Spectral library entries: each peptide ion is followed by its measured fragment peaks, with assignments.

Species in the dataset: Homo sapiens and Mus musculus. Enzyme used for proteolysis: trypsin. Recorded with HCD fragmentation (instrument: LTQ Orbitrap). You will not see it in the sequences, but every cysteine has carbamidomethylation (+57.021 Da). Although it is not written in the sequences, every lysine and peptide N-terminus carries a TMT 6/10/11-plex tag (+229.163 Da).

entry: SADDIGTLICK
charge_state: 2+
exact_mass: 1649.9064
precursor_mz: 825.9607
mz_values: [110.071, 115.086, 120.080, 136.075, 138.055, 168.065, 173.149, 175.118, 176.159, 178.349, 186.152, 188.159, 199.107, 204.086, 226.118, 227.102, 228.134, 229.081, 230.170, 235.118, 248.180, 254.149, 289.207, 317.202, 325.186, 360.244, 376.275, 388.238, 475.344, 489.359, 503.265, 536.305, 546.308, 606.306, 612.403, 618.291, 626.417, 649.389, 663.328, 723.469, 731.375, 762.472, 788.396, 798.396, 816.952, 845.416, 861.448, 863.519, 871.433, 889.443, 920.540, 942.577, 974.532, 984.517, 1002.528, 1033.625, 1098.664, 1115.611, 1148.652, 1421.745, 1492.778, 1493.779, 1495.791, 1496.789]
intensity_values: [7.9, 5.0, 3.6, 6.2, 18.7, 5.7, 7.3, 5.9, 6.6, 30.0, 7.6, 7.7, 6.6, 4.5, 28.9, 7.7, 3.3, 4.8, 100.0, 6.7, 13.6, 5.3, 7.4, 16.5, 6.8, 4.3, 50.9, 7.3, 6.4, 16.5, 33.2, 31.5, 6.8, 8.3, 3.3, 75.5, 6.9, 14.6, 5.7, 19.4, 10.8, 8.6, 16.8, 8.0, 3.7, 8.0, 6.5, 4.3, 15.3, 21.2, 18.9, 3.5, 6.3, 7.3, 13.4, 10.7, 4.5, 9.3, 6.0, 3.4, 4.1, 6.0, 5.6, 5.9]
label: [null, null, null, null, null, null, null, null, null, null, null, null, null, null, null, null, null, null, "intact tag", null, null, null, "a1", "b1", null, "a2", "y1", "b2", null, null, "b3", "y2", null, null, null, "b4", null, "y3", null, null, "b5", "y4", "b6", null, "precursor-H2O++", null, "a7", "y5", "b7-H2O", "b7", "y6", null, "a8", "b8-H2O", "b8", "y7", null, "b9", "y8", null, null, null, null, null]
Confidence: firm, 99%